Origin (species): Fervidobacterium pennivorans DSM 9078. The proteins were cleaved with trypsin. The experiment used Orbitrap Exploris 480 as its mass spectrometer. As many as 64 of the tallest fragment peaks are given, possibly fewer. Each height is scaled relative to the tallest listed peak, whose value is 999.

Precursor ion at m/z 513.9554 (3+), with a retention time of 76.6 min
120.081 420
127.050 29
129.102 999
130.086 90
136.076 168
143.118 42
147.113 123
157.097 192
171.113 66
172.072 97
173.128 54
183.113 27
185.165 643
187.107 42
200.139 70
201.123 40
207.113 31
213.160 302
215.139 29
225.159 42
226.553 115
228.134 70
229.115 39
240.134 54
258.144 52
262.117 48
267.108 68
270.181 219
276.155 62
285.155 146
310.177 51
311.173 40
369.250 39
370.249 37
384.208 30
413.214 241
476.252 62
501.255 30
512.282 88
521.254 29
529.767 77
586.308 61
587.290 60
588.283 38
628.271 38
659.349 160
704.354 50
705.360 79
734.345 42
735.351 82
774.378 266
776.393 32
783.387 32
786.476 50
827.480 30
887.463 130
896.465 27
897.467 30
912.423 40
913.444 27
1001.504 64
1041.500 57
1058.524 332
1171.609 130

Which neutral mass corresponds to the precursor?
1538.844 Da, where the mass equals 3 times (m/z − 1.00728).

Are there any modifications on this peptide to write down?
None.

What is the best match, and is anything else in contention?
  GVIVLGNLDFVHEK - 0.99

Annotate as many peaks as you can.
120.081: immonium F | 129.102: a2+ | 130.086: y1-NH3+ | 143.118: internal-LG-CO | 147.113: y1+ | 157.097: b2+ | 171.113: internal-LG | 172.072: internal-GN | 185.165: internal-VI-CO | 200.139: internal-NL-CO | 207.113: y3++ | 213.160: internal-VI | 228.134: internal-NL | 258.144: y2-H2O+ | 267.108: internal-HE | 270.181: b3+ | 276.155: y2+ | 285.155: internal-LGN | 369.250: b4+ | 413.214: y3+ | 501.255: y8++ | 512.282: y4+ | 521.254: y9-NH3++ | 529.767: y9++ | 586.308: y10++ | 659.349: y5+ | 774.378: y6+ | 887.463: y7+ | 1001.504: y8+ | 1041.500: y9-NH3+ | 1058.524: y9+ | 1171.609: y10+